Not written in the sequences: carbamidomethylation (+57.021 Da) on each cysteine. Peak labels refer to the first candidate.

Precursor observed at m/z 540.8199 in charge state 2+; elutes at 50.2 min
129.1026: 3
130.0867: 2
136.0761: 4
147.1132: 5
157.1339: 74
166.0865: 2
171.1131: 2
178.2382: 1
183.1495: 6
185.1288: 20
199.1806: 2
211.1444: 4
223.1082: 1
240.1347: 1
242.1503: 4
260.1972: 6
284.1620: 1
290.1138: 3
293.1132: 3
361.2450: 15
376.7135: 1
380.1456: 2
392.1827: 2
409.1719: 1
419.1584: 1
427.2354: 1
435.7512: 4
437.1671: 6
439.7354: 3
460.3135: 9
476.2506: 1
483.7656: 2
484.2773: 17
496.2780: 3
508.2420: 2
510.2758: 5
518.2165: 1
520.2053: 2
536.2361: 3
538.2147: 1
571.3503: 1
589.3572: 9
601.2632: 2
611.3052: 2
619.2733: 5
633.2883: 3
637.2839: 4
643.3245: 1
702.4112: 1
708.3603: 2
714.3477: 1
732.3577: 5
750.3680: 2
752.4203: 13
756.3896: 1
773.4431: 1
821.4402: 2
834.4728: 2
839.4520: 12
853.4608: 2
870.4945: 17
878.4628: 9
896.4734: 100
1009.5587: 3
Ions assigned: [(147.1132, "y1"), (260.1972, "y2"), (702.4112, "y6"), (773.4431, "y7"), (870.4945, "y8"), (435.7512, "y8++"), (484.2773, "y9++"), (211.1444, "b2"), (821.4402, "b8"), (129.1026, "y1-H2O"), (130.0867, "y1-NH3"), (853.4608, "y8-NH3"), (427.2354, "y8-NH3++"), (183.1495, "a2")]
Best hit: IPPAALEEIK
Estimated confidence: very high
PTMs: none
Formula: C50H85N11O15
Mass error: +2.4 ppm
Bond coverage: 6 of 9
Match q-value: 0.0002
Probably co-isolated: ALGSYEVTLK, charge 2, m/z 540.80; its peaks: b2 185.1288, b3 242.1503, y3 361.2450, y4 460.3135, y5 589.3572, y6 752.4203, y7 839.4520, y8 896.4734, y9 1009.5587

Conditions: Sample source (organism): Moorella thermoacetica ATCC 39073. Recorded for this sample: strain: ATCC 39073. Digested with trypsin. Recorded with HCD fragmentation (instrument: Orbitrap Fusion Lumos).